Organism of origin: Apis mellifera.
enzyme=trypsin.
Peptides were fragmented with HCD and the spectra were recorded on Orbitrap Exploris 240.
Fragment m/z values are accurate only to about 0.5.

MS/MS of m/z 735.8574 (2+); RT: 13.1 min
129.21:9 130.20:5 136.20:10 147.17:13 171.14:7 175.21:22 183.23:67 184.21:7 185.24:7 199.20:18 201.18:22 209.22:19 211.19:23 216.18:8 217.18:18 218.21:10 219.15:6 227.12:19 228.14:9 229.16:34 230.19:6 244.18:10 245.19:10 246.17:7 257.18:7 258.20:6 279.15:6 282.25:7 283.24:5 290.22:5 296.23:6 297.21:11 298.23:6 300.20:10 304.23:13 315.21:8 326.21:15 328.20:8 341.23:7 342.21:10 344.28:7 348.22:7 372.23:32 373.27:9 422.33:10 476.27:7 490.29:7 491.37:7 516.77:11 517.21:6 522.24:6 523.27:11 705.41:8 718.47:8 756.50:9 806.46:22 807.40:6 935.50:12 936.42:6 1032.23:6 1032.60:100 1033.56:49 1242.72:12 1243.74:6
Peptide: VEPIPETSNAEER 0.99
PTMs: none
Bonds covered: 8 of 12
Protein: Zinc finger protein 578 (411780, A0A7M7GKA9)
Species: Apis mellifera
Measured neutral mass: 1469.700 Da
Residues whose order the peaks leave open: V1-E2, S8-E11
Fragment assignments: y1 +R 175.21, y2 +E 304.23, y6 705.41, y7 +T 806.46, y8 +E 935.50, y9 +P 1032.60, y9²⁺ 516.77, y11 +PI 1242.72, b2 +VE 229.16, b3 +P 326.21, y6-H2O²⁺ 344.28, b2-H2O 211.19, b4-NH3 422.33, a2 201.18, y7+i 807.40, y8+i 936.42, y9+i 1033.56, y11+i 1243.74